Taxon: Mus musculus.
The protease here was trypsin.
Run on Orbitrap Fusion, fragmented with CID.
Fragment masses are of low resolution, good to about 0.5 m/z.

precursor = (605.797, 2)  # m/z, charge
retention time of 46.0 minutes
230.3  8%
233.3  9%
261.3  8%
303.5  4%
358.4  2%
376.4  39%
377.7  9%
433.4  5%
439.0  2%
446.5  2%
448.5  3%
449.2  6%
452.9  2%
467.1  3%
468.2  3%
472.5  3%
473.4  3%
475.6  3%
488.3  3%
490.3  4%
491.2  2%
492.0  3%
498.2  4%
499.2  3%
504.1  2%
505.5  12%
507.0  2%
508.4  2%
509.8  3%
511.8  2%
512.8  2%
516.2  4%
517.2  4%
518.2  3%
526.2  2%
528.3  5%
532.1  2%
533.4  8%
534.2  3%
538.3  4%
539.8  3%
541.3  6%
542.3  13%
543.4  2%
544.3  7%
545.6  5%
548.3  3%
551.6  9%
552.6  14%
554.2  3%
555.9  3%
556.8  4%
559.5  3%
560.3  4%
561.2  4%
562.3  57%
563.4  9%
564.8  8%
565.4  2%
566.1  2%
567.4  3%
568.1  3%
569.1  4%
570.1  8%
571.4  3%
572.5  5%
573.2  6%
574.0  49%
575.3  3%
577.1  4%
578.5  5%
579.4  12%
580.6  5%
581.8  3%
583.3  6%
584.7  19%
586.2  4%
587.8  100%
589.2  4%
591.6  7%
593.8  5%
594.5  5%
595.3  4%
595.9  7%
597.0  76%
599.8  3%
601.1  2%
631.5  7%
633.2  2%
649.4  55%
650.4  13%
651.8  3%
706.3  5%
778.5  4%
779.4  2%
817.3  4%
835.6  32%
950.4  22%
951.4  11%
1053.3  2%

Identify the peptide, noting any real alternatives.
1) M[+15.9949]IDGESGEK[+229.1629] - 99%

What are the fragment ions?
233.3 is a2, 261.3 is b2, 376.4 is y1, 433.4 is b4, 505.5 is y2, 544.3 is b5-H2O, 562.3 is b5, 563.4 is b5 iso1, 597.0 is precursor-H2O++, 649.4 is b6 or y4, 778.5 is y5, 779.4 is y5 iso1, 835.6 is y6, 950.4 is y7, 951.4 is y7 iso1

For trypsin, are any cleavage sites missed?
It has none.

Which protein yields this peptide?
Voltage-dependent calcium channel subunit alpha-2/delta-1 (Cacna2d1, O08532), residues 578 to 586.